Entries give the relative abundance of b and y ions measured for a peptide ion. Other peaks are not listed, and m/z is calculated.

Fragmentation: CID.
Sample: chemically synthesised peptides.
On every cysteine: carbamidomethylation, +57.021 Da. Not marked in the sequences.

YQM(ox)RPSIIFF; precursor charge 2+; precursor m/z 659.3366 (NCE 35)
292.129	26	b2
313.155	369	y2
390.179	6	b6++
426.239	47	y3
439.165	10	b3
440.258	9	y7++
503.263	216	b8++
539.323	4	y4
576.797	999	b9++
577.805	153	y9++
595.266	83	b4
626.355	10	y5
692.318	3	b5
723.408	46	y6
879.509	15	y7
892.435	129	b7
1005.519	451	b8
1026.544	40	y8
1152.587	25	b9
1154.603	17	y9

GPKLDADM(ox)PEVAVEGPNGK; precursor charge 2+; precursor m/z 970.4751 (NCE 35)
283.176	29	b3
318.177	11	y3
396.261	195	b4
415.230	112	y4
471.223	10	b9++
472.251	459	y5
500.259	6	y10++
511.287	296	b5
582.325	147	b6
585.279	18	b11++
601.294	369	y6
622.303	9	y12++
670.332	11	b13++
697.352	713	b7
700.362	299	y7
715.335	14	y14++
763.364	19	b15++
771.400	533	y8
829.391	26	y16++
844.387	412	b8
868.912	47	b17++
870.468	172	y9
893.438	281	y17++
941.440	20	b9
941.964	65	y18++
999.511	39	y10
1070.482	99	b10
1096.563	999	y11
1169.551	321	b11
1240.588	244	b12
1243.599	819	y12
1339.656	423	b13
1358.626	176	y13
1429.663	299	y14
1468.699	464	b14
1525.720	86	b15
1544.690	238	y15
1622.773	8	b16
1657.774	163	y16
1736.816	8	b17
1785.869	8	y17
1793.837	2	b18

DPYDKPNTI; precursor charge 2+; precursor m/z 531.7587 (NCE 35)
213.087	228	b2
233.150	141	y2
310.140	6	b5++
344.187	2	y6++
347.193	9	y3
376.150	442	b3
425.719	778	y7++
444.245	298	y4
466.211	569	b8++
474.245	570	y8++
491.177	446	b4
572.340	431	y5
619.272	131	b5
687.367	999	y6
716.325	19	b6
830.368	207	b7
850.430	749	y7
931.416	304	b8
947.483	5	y8

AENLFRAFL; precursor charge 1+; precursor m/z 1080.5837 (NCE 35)
315.130	24	b3
428.214	34	b4
506.309	30	y4
575.282	37	b5
653.377	43	y5
731.383	354	b6
766.461	59	y6
802.421	60	b7
880.504	999	y7
949.489	206	b8
1009.547	3	y8

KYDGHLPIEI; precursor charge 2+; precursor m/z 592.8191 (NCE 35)
261.145	44	y2
292.166	13	b2
301.140	1	b5++
357.682	5	b6++
361.216	2	y6++
374.229	8	y3
406.208	29	b7++
407.193	31	b3
462.751	142	b8++
464.214	12	b4
471.281	396	y4
527.272	999	b9++
584.365	209	y5
601.273	68	b5
714.357	604	b6
721.424	8	y6
778.446	31	y7
811.410	23	b7
893.473	36	y8
924.494	224	b8
1053.536	37	b9
1056.536	71	y9

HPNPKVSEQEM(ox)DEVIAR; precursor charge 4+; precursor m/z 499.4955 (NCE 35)
175.085	67	b3++
175.119	67	y1
180.124	39	y3++
192.108	7	b5+++
225.131	12	b6+++
229.658	76	y4++
235.119	65	b2
246.156	247	y2
254.142	21	b7+++
287.658	19	b5++
294.179	23	y5++
297.156	23	b8+++
337.193	36	b6++
339.842	78	b9+++
349.162	21	b3
351.693	49	y6++
359.240	969	y3
380.709	44	b7++
382.856	69	b10+++
425.210	253	y7++
431.868	587	b11+++
458.309	879	y4
470.210	347	b12+++
509.259	146	b9++
513.224	534	b13+++
517.256	24	y13+++
546.247	391	b14+++
549.607	31	y14+++
573.781	393	b10++
583.942	178	b15+++
587.351	179	y5
587.621	179	y15+++
607.621	166	b16+++
618.282	95	y10++
647.298	552	b11++
661.798	59	y11++
673.378	22	b6
702.378	213	y6
704.812	501	b12++
711.332	21	y12++
760.410	192	b7
769.333	999	b13++
775.380	8	y13++
818.867	294	b14++
849.413	50	y7
875.409	29	b15++
889.453	4	b8
929.454	5	y16++
978.456	1	y8

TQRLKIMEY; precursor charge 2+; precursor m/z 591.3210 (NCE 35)
182.081	127	y1
230.114	33	b2
250.153	14	b4++
311.124	105	y2
314.200	12	b5++
342.175	11	y5++
370.742	39	b6++
386.215	99	b3
436.263	100	b7++
442.164	130	y3
499.299	190	b4
500.784	999	b8++
540.797	88	y8++
555.248	157	y4
627.394	253	b5
683.343	56	y5
740.478	294	b6
796.427	79	y6
871.518	343	b7
952.528	42	y7
1000.561	255	b8
1080.587	3	y8

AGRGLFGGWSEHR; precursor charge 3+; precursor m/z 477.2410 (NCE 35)
143.087	8	b3++
156.593	32	y2++
175.119	86	y1
221.114	11	y3++
228.140	8	b5++
264.630	184	y4++
285.167	22	b3
312.178	265	y2
330.185	22	b7++
342.188	12	b4
357.670	219	y5++
358.696	42	b8++
386.180	228	y6++
414.691	252	y7++
441.220	290	y3
451.735	227	b9++
455.272	105	b5
488.225	34	y8++
495.251	69	b10++
528.253	999	y4
559.773	26	b11++
573.278	33	y10++
602.341	232	b6
628.302	119	b12++
651.329	39	y11++
659.362	199	b7
679.839	4	y12++
714.332	110	y5
716.384	488	b8
771.353	58	y6
828.375	66	y7
902.463	90	b9
975.443	5	y8
989.495	6	b10
1118.538	24	b11

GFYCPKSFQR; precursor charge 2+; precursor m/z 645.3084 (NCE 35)
205.097	15	b2
303.178	12	y2
333.190	16	y5++
368.160	105	b3
377.173	1	b6++
381.716	32	y6++
450.246	44	y3
461.732	232	y7++
494.223	3	b8++
528.191	28	b4
537.278	165	y4
543.263	354	y8++
558.253	2	b9++
616.798	33	y9++
625.244	10	b5
665.373	51	y5
753.339	5	b6
762.426	999	y6
840.371	16	b7
922.456	210	y7
987.439	13	b8
1085.520	64	y8
1115.498	26	b9
1232.588	1	y9

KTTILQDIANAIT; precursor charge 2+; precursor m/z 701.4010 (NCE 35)
230.150	3	b2
233.150	20	y2
304.187	6	y3
331.198	5	b3
343.216	3	b6++
418.230	12	y4
444.282	63	b4
457.271	1	b8++
489.267	23	y5
549.811	38	b10++
557.366	120	b5
585.330	793	b11++
602.351	19	y6
641.872	999	b12++
685.424	74	b6
717.378	16	y7
800.451	37	b7
845.436	31	y8
913.535	95	b8
958.520	50	y9
984.572	87	b9
1071.604	6	y10
1098.615	48	b10
1169.652	214	b11
1172.652	4	y11
1273.700	1	y12
1282.737	8	b12

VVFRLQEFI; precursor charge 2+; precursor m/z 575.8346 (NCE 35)
199.144	88	b2
279.170	273	y2
346.213	30	b3
372.232	21	b6++
403.232	16	y6++
408.213	134	y3
436.753	142	b7++
476.766	33	y7++
502.314	80	b4
510.287	999	b8++
526.300	27	y8++
536.271	99	y4
615.398	138	b5
649.356	56	y5
743.456	465	b6
805.457	48	y6
872.499	549	b7
952.525	348	y7
1019.567	265	b8
1051.594	5	y8